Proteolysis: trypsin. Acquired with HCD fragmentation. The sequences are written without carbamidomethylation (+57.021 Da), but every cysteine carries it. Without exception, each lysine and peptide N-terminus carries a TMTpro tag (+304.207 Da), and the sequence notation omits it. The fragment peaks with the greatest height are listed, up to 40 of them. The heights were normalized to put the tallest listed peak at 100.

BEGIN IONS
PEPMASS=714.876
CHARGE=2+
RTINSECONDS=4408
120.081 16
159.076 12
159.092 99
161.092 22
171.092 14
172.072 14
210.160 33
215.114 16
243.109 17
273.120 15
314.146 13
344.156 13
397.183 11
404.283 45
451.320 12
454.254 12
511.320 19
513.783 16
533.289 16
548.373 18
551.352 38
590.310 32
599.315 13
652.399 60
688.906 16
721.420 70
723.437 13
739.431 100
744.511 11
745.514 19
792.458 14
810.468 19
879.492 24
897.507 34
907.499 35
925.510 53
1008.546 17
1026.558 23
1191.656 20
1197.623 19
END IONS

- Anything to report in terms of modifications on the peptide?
  No, there is none to report.

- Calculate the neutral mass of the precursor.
  That works out to 1427.737 Da: (m/z − 1.00728) × 2.

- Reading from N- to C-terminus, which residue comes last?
  A = alanine.

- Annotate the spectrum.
  161.09 = y(2) +AA | 404.28 = b(1) +V | 551.35 = b(2) +F | 652.40 = b(3) +T | 739.43 = b(4) +S | 925.51 = b(5) +W | 1026.56 = b(6) +T | 1197.62 = b(9) +GGG | 721.42 = b(4)-H2O | 907.50 = b(5)-H2O | 1008.55 = b(6)-H2O | 159.08 = int(TG) | 172.07 = int(GGG) | 243.11 = int(GGGA) | 273.12 = int(TGGG) | 120.08 = Imm-F | 159.09 = Imm-W

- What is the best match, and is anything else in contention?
  VFTSWTGGGAAA [confident, 99%]

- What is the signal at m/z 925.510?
  For m/z 925.510, the assignment is b(5): the first 5 residues (VFTSW), charge 1+.

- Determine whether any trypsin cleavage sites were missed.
  Zero missed sites.